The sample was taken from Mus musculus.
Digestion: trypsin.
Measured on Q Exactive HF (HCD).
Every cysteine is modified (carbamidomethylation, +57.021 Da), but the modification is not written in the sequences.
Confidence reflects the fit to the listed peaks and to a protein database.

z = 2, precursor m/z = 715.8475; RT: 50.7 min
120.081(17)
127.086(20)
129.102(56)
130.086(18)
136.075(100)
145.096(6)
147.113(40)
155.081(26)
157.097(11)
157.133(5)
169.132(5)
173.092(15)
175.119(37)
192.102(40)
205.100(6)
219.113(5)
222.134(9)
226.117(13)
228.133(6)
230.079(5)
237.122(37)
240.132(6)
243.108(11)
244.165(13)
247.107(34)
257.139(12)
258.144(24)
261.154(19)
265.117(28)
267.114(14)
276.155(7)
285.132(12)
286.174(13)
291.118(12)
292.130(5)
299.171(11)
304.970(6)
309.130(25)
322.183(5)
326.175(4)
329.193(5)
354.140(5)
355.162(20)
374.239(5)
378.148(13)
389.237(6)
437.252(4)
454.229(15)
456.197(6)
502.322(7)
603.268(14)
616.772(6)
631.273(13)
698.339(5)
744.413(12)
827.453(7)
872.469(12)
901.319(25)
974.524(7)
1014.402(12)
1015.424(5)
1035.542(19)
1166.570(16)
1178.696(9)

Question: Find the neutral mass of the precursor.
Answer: The expression (m/z − 1.00728) × 2 evaluates to 1429.680 Da.

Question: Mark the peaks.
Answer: y1 +K 147.11, y2 +E 276.16, y3 +L 389.24, y4 +L 502.32, y6 +NQ 744.41, y7 +Q 872.47, y8 +Y 1035.54, y9 +M 1166.57, b2 +YT 265.12, y1-H2O 129.10, y1-NH3 130.09, y2-H2O 258.14, b2-H2O 247.11, b3-H2O 378.15, a2 237.12, Y immonium 136.08

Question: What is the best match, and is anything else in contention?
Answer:
1. YTMYQNQLLEK, secure
Probably mixed in: NGHFFPEQVLNK, charge 2, m/z 715.36; its peaks: y2 261.15, b3 309.13, y3 374.24, b4 456.20, b5 603.27, y7 827.45, y8 974.52